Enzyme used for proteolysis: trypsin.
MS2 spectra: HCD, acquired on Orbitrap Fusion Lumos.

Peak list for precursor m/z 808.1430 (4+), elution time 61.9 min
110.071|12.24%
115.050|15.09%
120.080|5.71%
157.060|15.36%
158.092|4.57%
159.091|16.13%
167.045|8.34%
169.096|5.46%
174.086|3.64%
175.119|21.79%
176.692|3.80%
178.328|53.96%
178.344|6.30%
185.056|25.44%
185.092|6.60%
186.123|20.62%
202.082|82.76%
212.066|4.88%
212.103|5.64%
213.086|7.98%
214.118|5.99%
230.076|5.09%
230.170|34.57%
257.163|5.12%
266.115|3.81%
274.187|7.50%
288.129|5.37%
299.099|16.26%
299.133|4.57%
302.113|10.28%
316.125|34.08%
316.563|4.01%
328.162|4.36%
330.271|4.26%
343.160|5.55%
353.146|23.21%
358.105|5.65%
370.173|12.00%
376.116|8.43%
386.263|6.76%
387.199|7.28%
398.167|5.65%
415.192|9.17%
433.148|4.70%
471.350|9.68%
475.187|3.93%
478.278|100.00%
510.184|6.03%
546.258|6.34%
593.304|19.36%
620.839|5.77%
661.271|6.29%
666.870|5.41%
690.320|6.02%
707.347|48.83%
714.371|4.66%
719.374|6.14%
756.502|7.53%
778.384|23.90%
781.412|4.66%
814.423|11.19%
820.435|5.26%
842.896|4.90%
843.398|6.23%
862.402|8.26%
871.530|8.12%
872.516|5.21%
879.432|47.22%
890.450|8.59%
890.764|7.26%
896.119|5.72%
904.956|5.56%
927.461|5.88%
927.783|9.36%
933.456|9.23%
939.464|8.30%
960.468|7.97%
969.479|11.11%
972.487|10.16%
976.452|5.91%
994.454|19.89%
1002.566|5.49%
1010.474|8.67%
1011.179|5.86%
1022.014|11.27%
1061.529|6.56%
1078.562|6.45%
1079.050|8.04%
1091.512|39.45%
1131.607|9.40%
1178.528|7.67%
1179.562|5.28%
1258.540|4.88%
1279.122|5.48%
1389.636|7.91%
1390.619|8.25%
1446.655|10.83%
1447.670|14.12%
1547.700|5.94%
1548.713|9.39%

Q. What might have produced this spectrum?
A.
1. SNNVEMDWVLK[+229.1629]HTGPNSPDTANDGFVR | secure, 99%

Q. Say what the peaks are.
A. 175.119 -> y1; 274.187 -> y2; 478.278 -> y4; 593.304 -> y5; 707.347 -> y6; 778.384 -> y7; 879.432 -> y8; 994.454 -> y9; 1091.512 -> y10; 546.258 -> y10++; 1178.528 -> y11; 1389.636 -> y13; 1446.655 -> y14; 1547.700 -> y15; 842.896 -> y16++; 896.119 -> y22+++; 202.082 -> b2; 316.125 -> b3; 415.192 -> b4; 969.479 -> b15++; 158.092 -> y1-NH3; 257.163 -> y2-NH3; 690.320 -> y6-NH3; 862.402 -> y8-NH3; 976.452 -> y9-H2O; 185.056 -> b2-NH3; 299.099 -> b3-NH3; 398.167 -> b4-NH3; 1061.529 -> b17-NH3++; 174.086 -> a2; 288.129 -> a3; 387.199 -> a4; 185.092 -> int. SP; 186.123 -> int. NV-CO; 212.103 -> int. PN; 213.086 -> int. PD; 214.118 -> int. NV; 230.076 -> int. ND; 299.133 -> int. PNS; 302.113 -> int. DW; 328.162 -> int. NNV; 343.160 -> int. NVE; 358.105 -> int. EMD-H2O; 370.173 -> int. TGPN; 376.116 -> int. EMD; 471.350 -> int. LK[+229.1629]; 475.187 -> int. VEMD; 110.071 -> Imm-H; 120.080 -> Imm-F; 159.091 -> Imm-W; 230.170 -> tag ion; 843.398 -> y16++ M+1; 1447.670 -> y14 M+1; 1548.713 -> y15 M+1

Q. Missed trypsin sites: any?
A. After K11; 1 in total.

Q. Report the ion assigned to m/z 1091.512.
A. Assignment for m/z 1091.512: y10, i.e. the last 10 residues (PDTANDGFVR), charge 1+.

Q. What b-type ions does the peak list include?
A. b2, b3, b4 and b15.